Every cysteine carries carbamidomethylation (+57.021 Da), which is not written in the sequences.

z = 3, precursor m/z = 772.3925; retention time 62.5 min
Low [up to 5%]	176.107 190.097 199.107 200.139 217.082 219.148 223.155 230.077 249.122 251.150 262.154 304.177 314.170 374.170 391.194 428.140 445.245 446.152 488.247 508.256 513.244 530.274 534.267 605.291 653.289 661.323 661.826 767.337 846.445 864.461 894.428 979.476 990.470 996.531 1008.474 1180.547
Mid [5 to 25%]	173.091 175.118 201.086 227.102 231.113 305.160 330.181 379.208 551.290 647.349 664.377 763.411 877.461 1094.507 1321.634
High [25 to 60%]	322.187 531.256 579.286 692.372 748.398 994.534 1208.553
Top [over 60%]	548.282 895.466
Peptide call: AELQHIATDDNLVFTVPEFR
Confidence in the match: 99%
PTMs: none
Formula: C104H159N27O33
Monoisotopic mass: 2314.1594 Da
Mass error: -1.6 ppm
Share of listed intensity explained: 91%
Source protein: Collagen alpha-3(VI) chain (COL6A3, P12111)
Position in protein: 387-406
Neutral mass: 2314.156 Da
Fragment ions:
a2 173.091
y1 175.118
int. PE-28 199.107
b2 201.086
int. TD 217.082
int. HI-28 223.155
int. PE 227.102
int. DN 230.077
int. FT-18 231.113
int. FT 249.122
int. HI 251.150
y2-18 304.177
y2-17 305.160
b3 314.170
y2 322.187
int. PEF 374.170
int. LQH 379.208
int. FTVP 445.245
int. TDDN 446.152
y4-18 530.274
y4-17 531.256
y4 548.282
a5 551.290
b5 579.286
y5 647.349
b12^2 661.323
b12^2 M+1 661.826
a6 664.377
b6 692.372
y6 748.398
b7 763.411
b8-18 846.445
b8 864.461
y7-18 877.461
y7 895.466
b9 979.476
y8 994.534
b10 1094.507
b11 1208.553
b12 1321.634

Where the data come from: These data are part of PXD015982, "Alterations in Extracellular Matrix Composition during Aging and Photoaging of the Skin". The sample comes from Homo sapiens. Sample conditions: material: skin, inner arm (sun-protected). Cleavage enzyme: trypsin. Which instrument? LTQ Orbitrap Velos.